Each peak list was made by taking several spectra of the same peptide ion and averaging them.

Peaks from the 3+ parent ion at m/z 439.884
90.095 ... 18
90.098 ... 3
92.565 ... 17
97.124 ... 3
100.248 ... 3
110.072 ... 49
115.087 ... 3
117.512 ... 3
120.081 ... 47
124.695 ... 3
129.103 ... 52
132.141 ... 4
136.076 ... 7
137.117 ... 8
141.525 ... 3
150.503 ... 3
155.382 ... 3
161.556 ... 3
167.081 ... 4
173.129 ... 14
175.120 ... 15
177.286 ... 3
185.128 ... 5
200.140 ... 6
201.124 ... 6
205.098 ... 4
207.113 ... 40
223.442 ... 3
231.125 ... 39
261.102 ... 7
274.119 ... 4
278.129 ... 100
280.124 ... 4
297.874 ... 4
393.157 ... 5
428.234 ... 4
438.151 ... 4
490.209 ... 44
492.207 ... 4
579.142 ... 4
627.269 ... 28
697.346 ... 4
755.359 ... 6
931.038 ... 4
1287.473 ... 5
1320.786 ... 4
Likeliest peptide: ISFGSAKHPDCR
Certainty: confident, 99%
Alternatives: none
PTMs: none | Theoretical neutral mass: 1316.6296 Da | Matched intensity: 55% | Cleavages seen: 7 of 11
Interpreted peaks:
278.129,y2
110.072,imm H
120.081,imm F
490.209,y4
627.269,y5
175.120,y1
173.129,a2
261.102,y2-NH3
755.359,y6
200.140,int. AK
201.124,b2
393.157,y3
205.098,int. FG

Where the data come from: The material is from Escherichia coli. The fragments were produced by HCD.